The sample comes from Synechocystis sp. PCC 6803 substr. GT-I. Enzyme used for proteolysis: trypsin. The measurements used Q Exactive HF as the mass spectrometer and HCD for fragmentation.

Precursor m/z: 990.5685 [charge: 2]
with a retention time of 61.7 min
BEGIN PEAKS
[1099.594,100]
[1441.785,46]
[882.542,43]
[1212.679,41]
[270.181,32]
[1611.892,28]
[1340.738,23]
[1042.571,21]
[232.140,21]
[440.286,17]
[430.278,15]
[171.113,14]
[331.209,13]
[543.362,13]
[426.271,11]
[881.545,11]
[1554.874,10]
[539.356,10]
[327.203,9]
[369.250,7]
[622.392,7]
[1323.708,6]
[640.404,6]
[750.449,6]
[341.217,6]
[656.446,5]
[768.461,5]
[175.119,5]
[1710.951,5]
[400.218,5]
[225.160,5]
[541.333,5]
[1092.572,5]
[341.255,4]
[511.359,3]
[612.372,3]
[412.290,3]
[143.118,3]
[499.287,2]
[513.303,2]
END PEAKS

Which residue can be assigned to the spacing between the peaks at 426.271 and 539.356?
The step is 113.085; leucine or isoleucine (L/I) has residue mass 113.084 and matches it.

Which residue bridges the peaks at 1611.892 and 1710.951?
A difference of 99.059 is observed; it matches valine (V), residue mass 99.068.

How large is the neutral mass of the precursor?
The m/z less the proton mass (1.00728), all multiplied by 2, is 1979.122 Da.

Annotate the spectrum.
y10 (1099.59); y13 (1441.79); y8 (882.54); y11 (1212.68); b3 (270.18); y15 (1611.89); y12 (1340.74); y9 (1042.57); y2 (232.14); y4 (430.28); b2 (171.11); y3 (331.21); y5 (543.36); b5 (426.27); b9 (881.55); y14 (1554.87); b6 (539.36); b4 (369.25); b7-H2O (622.39); y12-NH3 (1323.71); b7 (640.40); b8-H2O (750.45); y6 (656.45); b8 (768.46); y1 (175.12); y16 (1710.95); int. GLTQ (400.22); a4 (341.26); a6 (511.36); a2 (143.12)

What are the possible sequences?
AVVVGLTQLGC(+57.02)PEIIVVGR
Conf.: 99%
Could also be: none close